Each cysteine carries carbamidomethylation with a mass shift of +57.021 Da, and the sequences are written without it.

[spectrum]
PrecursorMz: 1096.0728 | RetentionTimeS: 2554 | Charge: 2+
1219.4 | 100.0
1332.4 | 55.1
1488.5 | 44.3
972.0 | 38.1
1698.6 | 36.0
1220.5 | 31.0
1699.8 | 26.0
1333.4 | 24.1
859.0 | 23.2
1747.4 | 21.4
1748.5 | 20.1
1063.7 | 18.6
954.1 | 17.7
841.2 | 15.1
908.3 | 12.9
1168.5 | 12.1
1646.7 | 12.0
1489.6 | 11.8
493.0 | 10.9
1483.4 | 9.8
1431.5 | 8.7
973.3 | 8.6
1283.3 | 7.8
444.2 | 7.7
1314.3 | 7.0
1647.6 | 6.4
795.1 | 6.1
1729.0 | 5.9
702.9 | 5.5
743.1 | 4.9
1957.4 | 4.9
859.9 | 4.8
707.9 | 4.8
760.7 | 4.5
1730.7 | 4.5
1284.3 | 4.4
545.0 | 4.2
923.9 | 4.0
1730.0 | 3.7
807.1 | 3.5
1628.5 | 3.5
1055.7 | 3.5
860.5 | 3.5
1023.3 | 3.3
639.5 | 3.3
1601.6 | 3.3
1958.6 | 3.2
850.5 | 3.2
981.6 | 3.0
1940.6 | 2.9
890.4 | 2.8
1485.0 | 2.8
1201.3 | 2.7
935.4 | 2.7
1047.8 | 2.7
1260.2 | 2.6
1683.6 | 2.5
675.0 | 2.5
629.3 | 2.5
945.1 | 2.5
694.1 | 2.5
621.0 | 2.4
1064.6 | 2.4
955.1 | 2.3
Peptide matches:
#1 TEDM[Oxidation]PIGVLPVDSIYTPISK (prob. 0.99)
PTMs: oxidation on M4
Error: +8.2 ppm
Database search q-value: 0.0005
Taxon: Trichococcus patagoniensis
Precursor neutral mass: 2190.131 Da
Matched peaks:
- 444.2: y4
- 545.0: y5
- 707.9: y6
- 908.3: y8
- 1023.3: y9
- 1219.4: y11
- 1332.4: y12
- 1431.5: y13
- 1488.5: y14
- 1601.6: y15
- 1698.6: y16
- 493.0: b4
- 702.9: b6
- 859.0: b8
- 972.0: b9
- 1168.5: b11
- 1283.3: b12
- 1483.4: b14
- 1646.7: b15
- 1747.4: b16
- 1201.3: y11-H2O
- 1314.3: y12-H2O
- 743.1: b7-NH3
- 841.2: b8-H2O
- 954.1: b9-H2O
- 1628.5: b15-H2O
- 675.0: a6
- 859.9: b8 13C
- 955.1: b9-H2O 13C
- 1220.5: y11 13C
- 1284.3: b12 13C
- 1333.4: y12 13C
- 1489.6: y14 13C
- 1647.6: b15 13C
- 1748.5: b16 13C

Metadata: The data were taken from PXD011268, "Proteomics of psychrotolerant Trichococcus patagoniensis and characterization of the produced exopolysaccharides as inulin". The analysed material came from Trichococcus patagoniensis. Experimental condition: strain: DSM 18806T; material: cells; treatment: growth at 30 °C; extract: French press lysate, in-gel tryptic digest; fraction: gel slice b. Peptides were generated by digestion with trypsin. Measured on LTQ Orbitrap (CID). Fragment tolerance: 0.5 m/z.